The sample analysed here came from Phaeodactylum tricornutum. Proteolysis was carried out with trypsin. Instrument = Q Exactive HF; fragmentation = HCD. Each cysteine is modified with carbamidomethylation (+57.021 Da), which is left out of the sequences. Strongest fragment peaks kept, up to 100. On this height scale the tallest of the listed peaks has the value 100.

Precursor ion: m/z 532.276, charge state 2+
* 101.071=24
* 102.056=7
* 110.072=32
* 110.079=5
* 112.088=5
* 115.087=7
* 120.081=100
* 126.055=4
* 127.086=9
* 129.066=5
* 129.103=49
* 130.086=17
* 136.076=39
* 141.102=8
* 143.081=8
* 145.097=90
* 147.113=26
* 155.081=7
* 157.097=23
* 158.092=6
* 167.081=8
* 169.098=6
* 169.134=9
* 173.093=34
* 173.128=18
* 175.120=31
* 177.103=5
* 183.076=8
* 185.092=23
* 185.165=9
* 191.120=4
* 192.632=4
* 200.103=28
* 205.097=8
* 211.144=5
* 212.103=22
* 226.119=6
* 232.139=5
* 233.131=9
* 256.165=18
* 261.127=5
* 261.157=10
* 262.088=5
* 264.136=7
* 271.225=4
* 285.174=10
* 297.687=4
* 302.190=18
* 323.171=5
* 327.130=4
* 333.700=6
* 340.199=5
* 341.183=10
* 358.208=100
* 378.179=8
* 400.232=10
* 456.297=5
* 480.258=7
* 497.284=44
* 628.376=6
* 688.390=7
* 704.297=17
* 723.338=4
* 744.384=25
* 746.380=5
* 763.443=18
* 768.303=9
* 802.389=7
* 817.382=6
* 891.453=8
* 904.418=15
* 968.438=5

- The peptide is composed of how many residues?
  Residues: 10.

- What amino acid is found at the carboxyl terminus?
  Residue: lysine (K).

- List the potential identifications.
  TAFGESLPNK
Match probability: 0.99
Runners-up: none

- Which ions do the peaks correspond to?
  - y1+, 147.11
- y2+, 261.16
- y3+, 358.21
- y7+, 744.38
- y8+, 891.45
- b2+, 173.09
- y1-H2O+, 129.10
- y1-NH3+, 130.09
- y3-H2O+, 340.20
- y3-NH3+, 341.18
- b2-H2O+, 155.08
- a2+, 145.10
- Imm-E, 102.06
- Imm-F, 120.08

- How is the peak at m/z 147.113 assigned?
  m/z 147.113 represents y1+, namely the last residue (K), charge 1+.

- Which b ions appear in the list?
  b2.

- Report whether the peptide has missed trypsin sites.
  No, none.

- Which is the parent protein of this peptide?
  Methyltransferase type 11 domain-containing protein (PTTT1_LOCUS38853, A0A8J9T298), residues 45 to 54.